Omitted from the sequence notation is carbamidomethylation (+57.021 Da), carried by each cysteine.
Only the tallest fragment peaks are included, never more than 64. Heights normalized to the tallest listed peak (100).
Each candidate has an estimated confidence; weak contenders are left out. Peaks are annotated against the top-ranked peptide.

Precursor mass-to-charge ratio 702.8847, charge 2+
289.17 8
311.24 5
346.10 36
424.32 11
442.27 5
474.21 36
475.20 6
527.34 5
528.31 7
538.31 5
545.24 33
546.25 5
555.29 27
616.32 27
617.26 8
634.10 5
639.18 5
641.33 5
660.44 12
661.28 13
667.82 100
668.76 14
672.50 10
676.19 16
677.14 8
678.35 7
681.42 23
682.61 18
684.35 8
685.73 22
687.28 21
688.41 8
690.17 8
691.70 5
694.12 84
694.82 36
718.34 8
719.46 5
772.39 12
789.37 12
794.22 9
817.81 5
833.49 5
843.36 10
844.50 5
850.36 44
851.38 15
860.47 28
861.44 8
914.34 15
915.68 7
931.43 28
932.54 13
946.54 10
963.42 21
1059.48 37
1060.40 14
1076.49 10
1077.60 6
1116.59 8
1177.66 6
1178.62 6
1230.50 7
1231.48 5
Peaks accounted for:
- 289.17: y2 +NR
- 346.10: y3 +G
- 474.21: y4 +Q
- 545.24: y5 +A
- 616.32: y6 +A
- 687.28: y7 +A
- 850.36: y8 +Y
- 963.42: y9 +I
- 1076.49: y10 +L
- 1177.66: y11 +T
- 442.27: b4
- 555.29: b5 +I
- 718.34: b6 +Y
- 789.37: b7 +A
- 860.47: b8 +A
- 931.43: b9 +A
- 1059.48: b10 +Q
- 1116.59: b11 +G
- 1230.50: b12 +N
- 311.24: b3-H2O
- 424.32: b4-H2O
- 538.31: b5-NH3
- 772.39: b7-NH3
- 843.36: b8-NH3
- 527.34: a5
- 694.12: prec-H2O++
- 694.82: prec-NH3++
- 475.20: y4 isotope
- 546.25: y5 isotope
- 617.26: y6 isotope
- 688.41: y7 isotope
- 844.50: b8-NH3 isotope
- 851.38: y8 isotope
- 861.44: b8 isotope
- 932.54: b9 isotope
- 1060.40: b10 isotope
- 1077.60: y10 isotope
- 1178.62: y11 isotope
- 1231.48: b12 isotope
Candidates: {"NLTLIYAAAQGNR": 0.99}
Modified residues: none; Monoisotopic mass: 1403.7521 Da; Precursor error: +1.9 ppm; Matched intensity: 66%; Cleavages seen: 11 of 12; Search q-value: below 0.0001; Precursor neutral mass: 1403.755 Da; Order not fixed by the main ion series: N1-L2

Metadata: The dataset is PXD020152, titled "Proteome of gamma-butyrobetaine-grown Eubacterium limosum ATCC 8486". Taxon: Eubacterium limosum. The sample: strain: ATCC 8486; genome: CP019962.1; material: cells; treatment: gamma-butyrobetaine as growth substrate; dose: 50 mM; medium: defined anaerobic low salt medium. The peptides result from digestion with trypsin. Acquired on Orbitrap Fusion. Low-resolution MS/MS; allow 0.5 m/z on fragment masses.